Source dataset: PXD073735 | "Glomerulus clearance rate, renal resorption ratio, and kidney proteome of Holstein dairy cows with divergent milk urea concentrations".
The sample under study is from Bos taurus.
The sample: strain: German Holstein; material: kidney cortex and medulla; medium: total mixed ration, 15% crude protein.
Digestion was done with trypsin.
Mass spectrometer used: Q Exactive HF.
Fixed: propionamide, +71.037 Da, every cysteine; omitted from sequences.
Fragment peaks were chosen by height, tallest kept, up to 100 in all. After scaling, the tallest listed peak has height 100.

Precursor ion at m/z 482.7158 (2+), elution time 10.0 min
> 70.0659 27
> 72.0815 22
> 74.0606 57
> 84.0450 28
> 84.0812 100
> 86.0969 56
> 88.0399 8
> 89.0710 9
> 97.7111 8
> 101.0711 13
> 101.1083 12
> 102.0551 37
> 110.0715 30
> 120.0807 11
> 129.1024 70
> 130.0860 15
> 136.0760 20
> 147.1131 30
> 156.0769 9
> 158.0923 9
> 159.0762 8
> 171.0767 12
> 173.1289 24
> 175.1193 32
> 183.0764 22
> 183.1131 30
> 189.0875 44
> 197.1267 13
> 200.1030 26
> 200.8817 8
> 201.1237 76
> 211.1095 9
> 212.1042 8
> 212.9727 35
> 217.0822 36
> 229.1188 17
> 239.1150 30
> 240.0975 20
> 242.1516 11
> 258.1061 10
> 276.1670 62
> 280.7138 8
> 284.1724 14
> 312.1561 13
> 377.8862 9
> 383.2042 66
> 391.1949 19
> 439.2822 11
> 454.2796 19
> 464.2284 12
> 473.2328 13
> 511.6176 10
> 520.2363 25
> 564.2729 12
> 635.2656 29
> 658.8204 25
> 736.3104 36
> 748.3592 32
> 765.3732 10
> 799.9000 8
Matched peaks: immonium V 72.08; immonium T 74.06; immonium E-18 84.05; immonium D 88.04; a1 102.06; y1-17 158.09; y1 175.12; a2 201.12; b2-18 211.11; b2 229.12; y2 276.17; b3-18 312.16; y3 391.19; y4 520.24; y5 635.27; y6 736.31
First choice: EVTDEDTR
How sure: 0.99
Modifications: none
Monoisotopic mass: 963.4145 Da
Error: +2.6 ppm
Backbone bonds with an ion: 6 of 7
Protein match: Transient receptor potential cation channel subfamily V member 4 (TRPV4, A0A8F4X677)
Taxon: Bos taurus
Stretches of unproven order: E1-V2